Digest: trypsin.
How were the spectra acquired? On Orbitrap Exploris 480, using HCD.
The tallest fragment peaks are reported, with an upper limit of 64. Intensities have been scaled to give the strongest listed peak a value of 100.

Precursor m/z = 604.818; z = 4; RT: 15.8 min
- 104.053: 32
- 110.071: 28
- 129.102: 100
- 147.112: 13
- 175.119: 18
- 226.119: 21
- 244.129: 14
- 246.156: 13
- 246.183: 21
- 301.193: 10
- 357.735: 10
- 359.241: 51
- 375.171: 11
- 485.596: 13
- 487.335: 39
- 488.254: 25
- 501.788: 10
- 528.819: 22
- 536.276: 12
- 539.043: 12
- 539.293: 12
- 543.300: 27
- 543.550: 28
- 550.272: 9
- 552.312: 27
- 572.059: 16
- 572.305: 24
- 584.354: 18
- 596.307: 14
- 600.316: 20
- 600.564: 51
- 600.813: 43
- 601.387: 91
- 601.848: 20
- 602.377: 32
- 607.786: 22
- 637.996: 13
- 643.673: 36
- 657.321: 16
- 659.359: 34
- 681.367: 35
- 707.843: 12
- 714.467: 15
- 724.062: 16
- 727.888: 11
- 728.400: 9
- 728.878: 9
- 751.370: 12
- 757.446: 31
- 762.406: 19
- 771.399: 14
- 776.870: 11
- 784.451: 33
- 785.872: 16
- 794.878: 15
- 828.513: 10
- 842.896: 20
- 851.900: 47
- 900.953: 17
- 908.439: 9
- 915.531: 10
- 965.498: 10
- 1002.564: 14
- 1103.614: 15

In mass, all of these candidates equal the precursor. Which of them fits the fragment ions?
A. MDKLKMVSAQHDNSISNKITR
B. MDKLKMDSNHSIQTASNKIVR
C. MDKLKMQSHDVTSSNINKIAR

The answer is C. Series b and y, matched ions: 8 for A, 8 for B and 33 for C.

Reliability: 0.99
Explained peaks: 104.05 [M immonium]; 110.07 [H immonium]; 175.12 [y1]; 244.13 [int DK]; 246.16 [y2]; 301.19 [y5²⁺]; 357.74 [y6²⁺]; 359.24 [y3]; 375.17 [b3]; 485.60 [y13³⁺]; 487.34 [y4]; 488.25 [b4]; 501.79 [y9²⁺]; 543.30 [y10-H2O²⁺]; 550.27 [b9²⁺]; 552.31 [y10²⁺]; 572.06 [y20⁴⁺]; 572.31 [y20⁴⁺ isotope]; 584.35 [y5-NH3]; 600.32 [precursor-H2O⁴⁺]; 600.56 [precursor-NH3⁴⁺]; 600.81 [precursor-NH3⁴⁺ isotope]; 601.85 [y11²⁺]; 607.79 [b10²⁺]; 643.67 [y17³⁺]; 657.32 [b11²⁺]; 659.36 [y12²⁺]; 681.37 [y18³⁺]; 707.84 [b12²⁺]; 714.47 [y6]; 724.06 [y19³⁺]; 727.89 [y13²⁺]; 751.37 [b13²⁺]; 762.41 [y20³⁺]; 771.40 [y14²⁺]; 785.87 [b14-H2O²⁺]; 794.88 [b14²⁺]; 828.51 [y7]; 842.90 [b15-H2O²⁺]; 851.90 [b15²⁺]; 900.95 [y16²⁺]; 908.44 [b16²⁺]; 915.53 [y8]; 1002.56 [y9]; 1103.61 [y10]